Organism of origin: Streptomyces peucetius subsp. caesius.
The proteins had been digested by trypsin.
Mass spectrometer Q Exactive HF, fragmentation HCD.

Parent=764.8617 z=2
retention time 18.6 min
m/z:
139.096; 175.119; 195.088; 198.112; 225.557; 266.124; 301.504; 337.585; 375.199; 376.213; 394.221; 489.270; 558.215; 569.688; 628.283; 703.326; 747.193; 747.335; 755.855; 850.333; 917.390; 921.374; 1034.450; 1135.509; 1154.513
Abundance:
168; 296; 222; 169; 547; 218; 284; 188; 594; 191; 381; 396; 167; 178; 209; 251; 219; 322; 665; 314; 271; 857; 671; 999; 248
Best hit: KAGHTLAC(cam)AEDAER
Estimated confidence: highly likely
Mods: carbamidomethylation on C8
Share of listed intensity explained: 65%
Bond coverage: 6 of 13
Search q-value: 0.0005
From protein: 1-acyl-sn-glycerol-3-phosphate acyltransferase (OGH68_20760, A0ABY6I9H8)
Protein positions: 233-246
Measured neutral mass: 1527.709 Da
Stretches of unproven order: K1-H4, C8-D11, A12-E13
Matched peaks: 175.119 y1 | 375.199 y3 | 850.333 y7 | 921.374 y8 | 1034.450 y9 | 1135.509 y10 | 394.221 b4 | 1154.513 b11 | 628.283 y11-17^2 | 376.213 b4-18 | 755.855 p-18^2 | 195.088 GH internal | 266.124 AGH internal